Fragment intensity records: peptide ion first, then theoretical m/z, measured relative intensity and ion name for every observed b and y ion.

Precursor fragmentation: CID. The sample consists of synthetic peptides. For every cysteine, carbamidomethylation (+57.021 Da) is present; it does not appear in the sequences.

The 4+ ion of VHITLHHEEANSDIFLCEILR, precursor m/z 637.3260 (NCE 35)
201.147	4	y3^2
226.137	5	b4^2
234.475	7	b6^3
237.135	5	b2
265.668	6	y4^2
280.161	2	b7^3
288.203	101	y2
323.175	6	b8^3
345.684	71	y5^2
350.219	4	b3
351.208	2	b6^2
366.189	10	b9^3
389.868	2	b10^3
401.287	94	y3
402.226	206	y6^2
451.266	8	b4
456.893	8	b12^3
475.760	381	y7^2
484.259	8	b8^2
495.236	112	b13^3
530.330	186	y4
532.302	278	y8^2
548.780	7	b9^2
564.350	11	b5
581.953	255	b15^3
589.816	17	y9^2
615.965	48	y15^3
619.648	678	b16^3
633.332	2	y10^2
661.651	8	y16^3
672.991	135	b17^3
690.353	622	y11^2
690.360	622	y5
699.346	4	y17^3
701.409	2	b6
725.872	9	y12^2
742.350	450	b13^2
770.723	8	y19^3
790.393	12	y13^2
798.892	999	b14^2
803.444	222	y6
838.468	6	b7
854.914	9	y14^2
872.426	915	b15^2
923.444	2	y15^2
928.968	230	b16^2
950.513	124	y7
967.511	3	b8
991.973	5	y16^2
1008.983	38	b17^2
1048.515	3	y17^2
1063.597	12	y8
1073.505	160	b18^2
1096.553	6	b9
1130.047	72	b19^2
1483.692	1	b13

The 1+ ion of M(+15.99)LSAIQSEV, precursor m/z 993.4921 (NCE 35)
334.161	18	y3
348.159	29	b3
419.196	167	b4
462.219	182	y4
532.280	500	b5
575.304	163	y5
646.341	59	y6
660.339	464	b6
733.373	136	y7
747.371	321	b7
846.457	14	y8
876.413	999	b8

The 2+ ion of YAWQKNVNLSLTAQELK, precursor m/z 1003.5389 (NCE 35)
389.239	30	y3
421.187	80	b3
445.253	3	y8^2
517.298	58	y4
549.246	138	b4
559.293	9	b9^2
588.335	150	y5
608.351	5	y11^2
659.351	22	b11^2
665.372	6	y12^2
677.341	77	b5
689.383	294	y6
729.420	133	y13^2
745.394	15	b13^2
791.383	118	b6
793.449	130	y14^2
802.467	184	y7
809.423	26	b14^2
873.944	162	b15^2
886.489	584	y15^2
889.499	574	y8
890.452	457	b7
922.007	82	y16^2
930.486	65	b16^2
1002.583	1	y9
1004.495	3	b8
1116.626	696	y10
1117.579	570	b9
1204.611	70	b10
1215.694	338	y11
1317.695	119	b11
1329.737	999	y12
1418.743	71	b12
1457.832	395	y13
1489.780	66	b13
1585.891	51	y14
1617.838	52	b14
1746.881	76	b15
1771.970	4	y15
1843.007	6	y16
1859.965	19	b16

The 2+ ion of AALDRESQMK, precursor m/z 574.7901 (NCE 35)
256.166	34	b3
278.153	285	y2
311.647	3	y5^2
371.193	137	b4
372.188	41	b7^2
389.697	458	y6^2
406.212	21	y3
436.217	67	b8^2
447.211	89	y7^2
493.244	421	y4
501.737	72	b9^2
503.753	527	y8^2
527.294	137	b5
539.271	231	y9^2
622.286	92	y5
656.336	380	b6
743.368	189	b7
778.388	339	y6
871.427	999	b8
893.415	162	y7
1002.467	928	b9
1006.499	114	y8
1077.536	8	y9

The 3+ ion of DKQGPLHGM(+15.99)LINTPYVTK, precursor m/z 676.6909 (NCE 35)
215.108	7	b4^2
244.129	77	b2
248.160	58	y2
304.176	6	y5^2
320.177	12	b6^2
347.229	55	y3
372.188	87	b3
388.706	24	b7^2
417.217	39	b8^2
429.209	23	b4
468.263	19	y8^2
490.735	64	b9^2
510.292	5	y4
524.805	40	y9^2
547.277	90	b10^2
603.819	207	b11^2
607.345	211	y5
626.834	114	y11^2
639.346	91	b6
660.840	93	b12^2
695.363	170	y12^2
708.393	101	y6
711.364	48	b13^2
751.905	53	y13^2
776.405	89	b7
800.432	448	y14^2
822.436	382	y7
828.943	999	y15^2
833.426	66	b8
841.422	65	b15^2
890.956	110	b16^2
892.972	285	y16^2
935.520	124	y8
941.480	154	b17^2
980.462	14	b9
1048.604	65	y9
1093.546	16	b10
1195.639	14	y10
1206.630	22	b11
1252.661	54	y11
1320.673	1	b12
1389.719	1	y12
1421.721	6	b13
1502.804	1	y13

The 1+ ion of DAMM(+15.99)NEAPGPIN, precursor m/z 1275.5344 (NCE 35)
400.219	6	y4
465.147	5	b4
497.272	999	y5
568.309	195	y6
697.352	34	y7
708.233	6	b6
779.270	147	b7
811.394	25	y8
876.323	12	b8
933.344	80	b9
958.430	13	y9
1030.397	5	b10
1089.470	23	y10
1143.481	689	b11
1160.507	13	y11

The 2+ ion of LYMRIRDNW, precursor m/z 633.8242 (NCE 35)
205.097	24	y1
277.155	21	b2
319.140	7	y2
339.194	2	b5^2
352.180	2	y5^2
408.195	7	b3
417.244	75	b6^2
430.230	25	y6^2
434.167	5	y3
474.758	999	b7^2
495.751	29	y7^2
531.779	82	b8^2
564.296	34	b4
577.282	53	y8^2
590.268	25	y4
677.380	15	b5
703.352	36	y5
833.481	23	b6
859.453	3	y6
948.508	19	b7
990.494	4	y7
1062.551	23	b8

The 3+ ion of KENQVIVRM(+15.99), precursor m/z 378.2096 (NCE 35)
166.053	63	y1
211.115	31	y3^2
250.627	61	b4^2
258.145	2	b2
267.657	193	y4^2
300.161	607	b5^2
317.191	37	y5^2
322.154	74	y2
356.703	679	b6^2
372.188	122	b3
381.221	1	y6^2
406.237	47	b7^2
421.223	669	y3
484.288	117	b8^2
500.246	456	b4
502.763	14	y8^2
534.307	999	y4
599.315	288	b5
633.375	22	y5
712.399	23	b6
875.477	1	y7